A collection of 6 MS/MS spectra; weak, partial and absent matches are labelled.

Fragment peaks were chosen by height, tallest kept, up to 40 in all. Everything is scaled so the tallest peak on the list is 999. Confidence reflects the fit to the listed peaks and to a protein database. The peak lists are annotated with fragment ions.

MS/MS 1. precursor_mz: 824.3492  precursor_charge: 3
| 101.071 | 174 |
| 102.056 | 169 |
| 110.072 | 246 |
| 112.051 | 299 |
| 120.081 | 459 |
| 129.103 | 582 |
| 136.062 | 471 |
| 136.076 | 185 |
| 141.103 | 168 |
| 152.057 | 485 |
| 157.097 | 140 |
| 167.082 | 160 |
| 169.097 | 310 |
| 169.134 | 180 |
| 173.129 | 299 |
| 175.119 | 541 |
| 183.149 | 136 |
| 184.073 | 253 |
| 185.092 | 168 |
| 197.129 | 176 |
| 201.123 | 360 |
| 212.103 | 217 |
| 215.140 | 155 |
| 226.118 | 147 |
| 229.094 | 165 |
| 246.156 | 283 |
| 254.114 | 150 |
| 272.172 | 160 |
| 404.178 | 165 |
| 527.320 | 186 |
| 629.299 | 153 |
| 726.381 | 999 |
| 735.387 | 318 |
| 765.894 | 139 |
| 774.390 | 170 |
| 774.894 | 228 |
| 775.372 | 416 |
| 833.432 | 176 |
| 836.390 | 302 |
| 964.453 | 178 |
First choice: no reliable match

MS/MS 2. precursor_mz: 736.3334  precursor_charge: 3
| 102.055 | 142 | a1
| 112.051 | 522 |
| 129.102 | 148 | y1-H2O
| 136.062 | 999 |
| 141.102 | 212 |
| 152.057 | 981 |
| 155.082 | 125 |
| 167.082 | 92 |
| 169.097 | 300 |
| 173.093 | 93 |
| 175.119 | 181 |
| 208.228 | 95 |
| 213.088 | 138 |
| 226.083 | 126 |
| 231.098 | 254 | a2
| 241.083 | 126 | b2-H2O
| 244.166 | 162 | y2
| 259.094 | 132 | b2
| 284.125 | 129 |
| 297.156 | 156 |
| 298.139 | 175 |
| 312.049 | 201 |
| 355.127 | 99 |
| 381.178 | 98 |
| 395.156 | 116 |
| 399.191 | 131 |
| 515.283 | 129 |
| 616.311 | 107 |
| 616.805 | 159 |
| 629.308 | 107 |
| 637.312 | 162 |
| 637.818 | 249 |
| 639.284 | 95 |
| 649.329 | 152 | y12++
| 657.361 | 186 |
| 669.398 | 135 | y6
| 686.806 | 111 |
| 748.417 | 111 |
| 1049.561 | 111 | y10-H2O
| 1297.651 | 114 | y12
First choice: EEATET(+79.97)PAETPAETPKEAPK picked at isotope +1 (prob. 0.25); else EEATETPAETPAET(+79.97)PKEAPK picked at isotope +1 (prob. 0.20); else EEATETPAET(+79.97)PAETPKEAPK picked at isotope +1 (prob. 0.05)

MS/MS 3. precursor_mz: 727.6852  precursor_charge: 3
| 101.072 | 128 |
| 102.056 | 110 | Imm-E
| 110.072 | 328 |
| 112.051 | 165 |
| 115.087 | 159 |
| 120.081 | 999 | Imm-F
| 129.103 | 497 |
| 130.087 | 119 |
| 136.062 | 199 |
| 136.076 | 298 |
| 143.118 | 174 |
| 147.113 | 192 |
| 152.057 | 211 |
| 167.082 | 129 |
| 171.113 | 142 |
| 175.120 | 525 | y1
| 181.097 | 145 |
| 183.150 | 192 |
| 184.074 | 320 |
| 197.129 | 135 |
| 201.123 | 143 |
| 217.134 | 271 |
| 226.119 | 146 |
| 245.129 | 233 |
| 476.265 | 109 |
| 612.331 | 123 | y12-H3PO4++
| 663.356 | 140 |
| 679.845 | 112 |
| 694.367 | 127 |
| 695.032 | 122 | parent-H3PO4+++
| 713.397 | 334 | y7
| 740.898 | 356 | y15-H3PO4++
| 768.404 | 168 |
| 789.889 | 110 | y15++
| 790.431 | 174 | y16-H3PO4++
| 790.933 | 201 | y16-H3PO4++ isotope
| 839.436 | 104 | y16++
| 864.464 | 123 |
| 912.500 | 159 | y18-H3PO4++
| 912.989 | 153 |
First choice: GSN(+0.98)PFVGSIVERGS(+79.97)PGSSPIR (prob. 0.45); else GSNPFVGSIVERGS(+79.97)PGSSPIR picked at isotope +1 (prob. 0.40)

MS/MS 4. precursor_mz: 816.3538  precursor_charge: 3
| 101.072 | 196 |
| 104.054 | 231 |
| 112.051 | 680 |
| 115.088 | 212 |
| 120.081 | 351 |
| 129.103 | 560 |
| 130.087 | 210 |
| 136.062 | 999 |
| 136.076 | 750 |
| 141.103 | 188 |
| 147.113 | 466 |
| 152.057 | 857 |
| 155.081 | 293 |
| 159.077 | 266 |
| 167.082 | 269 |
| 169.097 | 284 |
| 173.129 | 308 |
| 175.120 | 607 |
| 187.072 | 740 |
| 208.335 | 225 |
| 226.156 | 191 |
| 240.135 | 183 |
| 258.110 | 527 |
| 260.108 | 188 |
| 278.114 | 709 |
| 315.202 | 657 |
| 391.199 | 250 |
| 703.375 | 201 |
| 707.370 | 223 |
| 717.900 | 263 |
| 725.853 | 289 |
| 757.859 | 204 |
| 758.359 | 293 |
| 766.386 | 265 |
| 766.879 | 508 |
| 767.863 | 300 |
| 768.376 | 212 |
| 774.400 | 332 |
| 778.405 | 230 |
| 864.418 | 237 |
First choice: no confident match

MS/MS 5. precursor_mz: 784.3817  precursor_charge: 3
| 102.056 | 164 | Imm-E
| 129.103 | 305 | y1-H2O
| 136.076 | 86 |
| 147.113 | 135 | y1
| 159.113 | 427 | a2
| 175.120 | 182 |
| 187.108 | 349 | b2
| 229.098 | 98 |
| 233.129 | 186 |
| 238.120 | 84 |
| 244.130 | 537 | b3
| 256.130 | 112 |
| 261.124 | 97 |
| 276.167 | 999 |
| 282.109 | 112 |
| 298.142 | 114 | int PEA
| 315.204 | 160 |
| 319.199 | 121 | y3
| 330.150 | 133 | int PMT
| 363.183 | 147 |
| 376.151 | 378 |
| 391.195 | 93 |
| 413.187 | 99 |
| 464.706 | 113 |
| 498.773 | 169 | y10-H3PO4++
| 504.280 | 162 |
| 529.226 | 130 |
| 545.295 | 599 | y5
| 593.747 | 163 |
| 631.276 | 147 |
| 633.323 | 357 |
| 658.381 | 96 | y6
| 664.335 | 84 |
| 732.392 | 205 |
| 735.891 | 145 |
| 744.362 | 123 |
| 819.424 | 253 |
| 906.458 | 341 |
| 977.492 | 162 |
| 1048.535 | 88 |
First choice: SVGVPMTTVTAPDS(+79.97)PTAIPEATK picked at isotope +1 (prob. 0.65); else SVGVPMTTVTAPDSPT(+79.97)AIPEATK picked at isotope +1 (prob. 0.15)

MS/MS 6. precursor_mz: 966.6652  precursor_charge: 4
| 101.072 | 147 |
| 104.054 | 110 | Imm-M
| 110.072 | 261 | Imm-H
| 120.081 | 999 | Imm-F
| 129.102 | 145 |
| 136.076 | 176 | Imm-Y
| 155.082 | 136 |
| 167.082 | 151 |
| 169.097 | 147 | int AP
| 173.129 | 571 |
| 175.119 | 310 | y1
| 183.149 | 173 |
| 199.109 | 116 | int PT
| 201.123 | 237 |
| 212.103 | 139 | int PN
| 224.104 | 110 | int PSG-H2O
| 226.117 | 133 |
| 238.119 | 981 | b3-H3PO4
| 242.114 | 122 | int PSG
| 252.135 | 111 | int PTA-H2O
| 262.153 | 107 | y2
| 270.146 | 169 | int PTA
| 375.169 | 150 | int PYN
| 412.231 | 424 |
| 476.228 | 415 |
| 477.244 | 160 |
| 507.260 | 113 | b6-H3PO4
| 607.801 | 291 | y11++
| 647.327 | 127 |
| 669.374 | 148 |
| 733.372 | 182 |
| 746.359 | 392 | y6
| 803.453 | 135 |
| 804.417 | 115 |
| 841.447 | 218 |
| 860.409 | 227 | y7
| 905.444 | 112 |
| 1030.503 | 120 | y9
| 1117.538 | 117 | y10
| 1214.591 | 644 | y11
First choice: S(+79.97)APPTAMSSPNVSPPHSYS(+79.97)PYNFAPSGLNPYSHSR picked at isotope +2 (prob. 0.10); else SAPPTAMSS(+79.97)PNVSPPHSYS(+79.97)PYNFAPSGLNPYSHSR picked at isotope +2 (prob. 0.10); else SAPPTAMSSPNVS(+79.97)PPHSYS(+79.97)PYNFAPSGLNPYSHSR picked at isotope +2 (prob. 0.10); else S(+79.97)APPTAMSSPNVS(+79.97)PPHSYSPYNFAPSGLNPYSHSR picked at isotope +2 (prob. 0.10)

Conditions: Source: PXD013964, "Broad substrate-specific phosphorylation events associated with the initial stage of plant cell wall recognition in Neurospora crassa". The sample material stems from Neurospora crassa. Digestion was done with trypsin. These spectra were measured on Q Exactive.